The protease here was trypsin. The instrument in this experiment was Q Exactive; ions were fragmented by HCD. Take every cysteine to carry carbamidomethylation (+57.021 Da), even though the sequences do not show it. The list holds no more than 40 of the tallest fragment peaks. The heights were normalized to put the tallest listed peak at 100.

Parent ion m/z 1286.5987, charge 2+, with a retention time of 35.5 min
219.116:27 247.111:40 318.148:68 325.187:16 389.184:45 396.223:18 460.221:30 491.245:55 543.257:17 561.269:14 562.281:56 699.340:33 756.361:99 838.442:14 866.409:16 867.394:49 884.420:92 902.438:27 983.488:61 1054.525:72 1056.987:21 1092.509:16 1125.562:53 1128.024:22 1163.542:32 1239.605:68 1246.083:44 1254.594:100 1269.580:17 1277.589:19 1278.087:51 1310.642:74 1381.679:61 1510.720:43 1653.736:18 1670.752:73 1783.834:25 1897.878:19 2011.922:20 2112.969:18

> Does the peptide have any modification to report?
Reportable modification: yes; oxidation on M1.

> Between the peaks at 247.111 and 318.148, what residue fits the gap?
The gap is 71.037, which matches alanine (A), residue mass 71.037.

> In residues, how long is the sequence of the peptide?
Residue count: 25.

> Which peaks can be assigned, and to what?
y4 = 491.245, y5 = 562.281, y6 = 699.340, y7 = 756.361, y8 = 884.420, y9 = 983.488, y10 = 1054.525, y11 = 1125.562, y12 = 1239.605, y13 = 1310.642, y14 = 1381.679, y15 = 1510.720, y16 = 1670.752, y17 = 1783.834, y18 = 1897.878, y19 = 2011.922, y20 = 2112.969, y20^2 = 1056.987, y21^2 = 1092.509, y22^2 = 1128.024, y23^2 = 1163.542, b2 = 247.111, b3 = 318.148, b4 = 389.184, b5 = 460.221, b6 = 561.269, b9 = 902.438, y8-18 = 866.409, y8-17 = 867.394, y16-17 = 1653.736, b4-64 = 325.187, b5-64 = 396.223, b6-18 = 543.257, b9-64 = 838.442, b13-64 = 1269.580, a2 = 219.116, precursor-64^2 = 1254.594, precursor-18^2 = 1277.589, precursor-17^2 = 1278.087

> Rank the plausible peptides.
1. M[+15.9949]VAAATNNLCEAANAAVQGHASQEK 99%

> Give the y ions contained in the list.
y4, y5, y6, y7, y8, y9, y10, y11, y12, y13, y14, y15, y16, y17, y18, y19, y20, y21, y22 and y23.